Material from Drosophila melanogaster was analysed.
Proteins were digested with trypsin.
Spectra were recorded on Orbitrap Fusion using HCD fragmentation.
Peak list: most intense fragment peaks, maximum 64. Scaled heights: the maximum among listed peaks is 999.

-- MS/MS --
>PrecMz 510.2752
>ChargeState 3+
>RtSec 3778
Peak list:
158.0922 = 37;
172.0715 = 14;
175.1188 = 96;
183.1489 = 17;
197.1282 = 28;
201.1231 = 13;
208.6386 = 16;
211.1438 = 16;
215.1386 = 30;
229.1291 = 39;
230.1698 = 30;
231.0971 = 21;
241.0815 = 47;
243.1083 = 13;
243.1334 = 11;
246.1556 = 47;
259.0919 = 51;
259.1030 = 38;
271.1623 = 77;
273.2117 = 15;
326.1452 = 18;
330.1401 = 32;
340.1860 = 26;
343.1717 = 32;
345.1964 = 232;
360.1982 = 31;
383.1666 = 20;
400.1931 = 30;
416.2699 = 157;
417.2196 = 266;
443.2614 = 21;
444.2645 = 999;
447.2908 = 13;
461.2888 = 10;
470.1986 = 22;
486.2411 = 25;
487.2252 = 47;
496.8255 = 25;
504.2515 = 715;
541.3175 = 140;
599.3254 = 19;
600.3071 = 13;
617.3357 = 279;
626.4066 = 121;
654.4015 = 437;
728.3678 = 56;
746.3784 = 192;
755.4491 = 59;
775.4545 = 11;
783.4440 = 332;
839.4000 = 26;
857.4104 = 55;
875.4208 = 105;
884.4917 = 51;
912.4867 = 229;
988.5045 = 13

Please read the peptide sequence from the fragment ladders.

The uncharged mass of the precursor at m/z 510.2752 (3+) is 1527.804 Da.

We read the y series from the C-terminus, starting from water plus a proton (19.018):
y1 175.1188: +156.1010 = R
y2 246.1556: +71.0368 = A
y3 360.1982: +114.0426 = N
y4 417.2196: +57.0214 = G
y5 504.2515: +87.0319 = S
y6 617.3357: +113.0842 = L/I
y7 746.3784: +129.0427 = E
y8 875.4208: +129.0424 = E
y9 988.5045: +113.0837 = L/I
Gap from the last y ion to MH+: 540.31 = an unread stretch

b series from the N-terminal end, starting value H+ (1.007):
b1 345.1964: +344.1891 = D with the terminal +229.16
b2 444.2645: +99.0681 = V
b3 541.3175: +97.0530 = P
b4 654.4015: +113.0840 = L/I
b5 783.4440: +129.0425 = E
b6 912.4867: +129.0427 = E

Sequence matched: (+229.16)-DVPLEELSGNAR (theoretical mass 1527.810 Da). Caveat: nothing in these steps tells L from I.

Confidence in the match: 99%
Assignments: 158.09: y1-NH3 | 172.07: internal-GN | 175.12: y1 | 183.15: internal-PL-CO | 197.13: internal-VP | 201.12: internal-LS | 211.14: internal-PL | 215.14: internal-LE-CO | 229.13: y2-NH3 | 230.17: tag ion | 231.10: internal-EE-CO | 241.08: internal-EE-H2O | 243.11: internal-GNA | 243.13: internal-LE | 246.16: y2 | 259.09: internal-EE | 259.10: internal-SGN | 330.14: internal-SGNA | 340.19: internal-PLE | 343.17: y3-NH3 | 345.20: b1 | 360.20: y3 | 400.19: y4-NH3 | 416.27: a2 | 417.22: y4 | 444.26: b2 | 486.24: y5-H2O | 487.23: y5-NH3 | 504.25: y5 | 541.32: b3 | 599.33: y6-H2O | 600.31: y6-NH3 | 617.34: y6 | 626.41: a4 | 654.40: b4 | 728.37: y7-H2O | 746.38: y7 | 755.45: a5 | 783.44: b5 | 857.41: y8-H2O | 875.42: y8 | 884.49: a6 | 912.49: b6 | 988.50: y9